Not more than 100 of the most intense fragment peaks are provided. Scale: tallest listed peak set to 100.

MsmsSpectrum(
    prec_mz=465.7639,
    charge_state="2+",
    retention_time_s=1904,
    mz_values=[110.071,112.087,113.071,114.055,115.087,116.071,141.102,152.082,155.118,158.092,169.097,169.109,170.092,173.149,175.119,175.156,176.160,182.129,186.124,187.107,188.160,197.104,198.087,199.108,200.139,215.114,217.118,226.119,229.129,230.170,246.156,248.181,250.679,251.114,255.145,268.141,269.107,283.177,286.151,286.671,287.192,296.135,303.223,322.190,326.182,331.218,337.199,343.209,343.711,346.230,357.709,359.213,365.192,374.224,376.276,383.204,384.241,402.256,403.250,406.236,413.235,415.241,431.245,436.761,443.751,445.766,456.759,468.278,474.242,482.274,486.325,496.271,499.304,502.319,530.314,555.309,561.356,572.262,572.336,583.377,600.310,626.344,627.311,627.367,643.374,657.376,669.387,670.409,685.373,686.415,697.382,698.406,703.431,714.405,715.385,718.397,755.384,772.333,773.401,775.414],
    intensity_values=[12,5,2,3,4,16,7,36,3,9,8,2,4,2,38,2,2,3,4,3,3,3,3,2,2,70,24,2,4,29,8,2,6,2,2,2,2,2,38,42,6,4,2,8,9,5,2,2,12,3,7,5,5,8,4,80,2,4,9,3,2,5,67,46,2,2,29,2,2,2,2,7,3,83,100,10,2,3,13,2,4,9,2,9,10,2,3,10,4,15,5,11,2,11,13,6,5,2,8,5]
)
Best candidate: [TMT6plex]-TAPGEAR (fairly confident, 90%)
PTMs: a TMT 6/10/11-plex tag on the N-terminus
Calculated monoisotopic mass: 929.5133 Da
Precursor mass error: -0.1 ppm
Intensity explained: 13%
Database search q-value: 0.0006
Measured neutral mass: 929.513 Da
Annotated peaks: 112.09 = immonium R-17 | 158.09 = y1-17 | 175.12 = y1 | 229.13 = y2-17 | 230.17 = cleaved tag | 246.16 = y2 | 303.22 = a1 | 331.22 = b1 | 384.24 = b2-18 | 402.26 = b2 | 456.76 = p-18^2+ | 499.30 = b3 | 600.31 = y6 | 657.38 = a5 | 685.37 = b5

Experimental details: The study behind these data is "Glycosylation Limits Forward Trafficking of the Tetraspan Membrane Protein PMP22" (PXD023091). In terms of species, the sample is from Homo sapiens. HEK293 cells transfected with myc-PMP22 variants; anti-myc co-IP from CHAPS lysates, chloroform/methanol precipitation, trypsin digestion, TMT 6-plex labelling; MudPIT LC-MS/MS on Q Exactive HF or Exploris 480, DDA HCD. The sample: strain: HEK293; material: cell lysate; treatment: anti-myc co-immunoprecipitation (PMP22 bait); extract: anti-myc immunoprecipitate; method: TMT 6-plex, MudPIT LC-MS/MS. Peptides were produced with trypsin as the protease. Fragmentation was done with HCD.